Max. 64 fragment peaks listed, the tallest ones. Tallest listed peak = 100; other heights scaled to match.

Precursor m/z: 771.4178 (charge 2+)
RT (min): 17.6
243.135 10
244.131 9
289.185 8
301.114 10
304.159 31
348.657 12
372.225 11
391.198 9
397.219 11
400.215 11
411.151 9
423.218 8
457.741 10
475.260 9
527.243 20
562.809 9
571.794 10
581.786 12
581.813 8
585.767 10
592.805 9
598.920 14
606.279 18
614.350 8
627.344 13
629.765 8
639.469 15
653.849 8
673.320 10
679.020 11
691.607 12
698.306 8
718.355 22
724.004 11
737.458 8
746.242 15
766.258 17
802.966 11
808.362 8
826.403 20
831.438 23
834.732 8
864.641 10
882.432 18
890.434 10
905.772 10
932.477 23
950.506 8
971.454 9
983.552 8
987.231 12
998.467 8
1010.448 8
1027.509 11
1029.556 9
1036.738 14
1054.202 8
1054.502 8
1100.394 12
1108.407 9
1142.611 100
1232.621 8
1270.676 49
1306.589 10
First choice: SLAQPLTLLWDER (99%)
Chemical formula: C70H112N18O21
Calculated monoisotopic mass: 1540.8249 Da
Mass error: -2.5 ppm
Observed mass: 1540.821 Da
Stretches of unproven order: S1-A3, P5-L6, L9-D11, E12-R13
Marked peaks: 304.159 y2, 718.355 y5, 831.438 y6, 932.477 y7, 1142.611 y9, 1270.676 y10, 400.215 b4, 457.741 y7-H2O^2, 562.809 y9-H2O^2

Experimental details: For digestion, trypsin was used.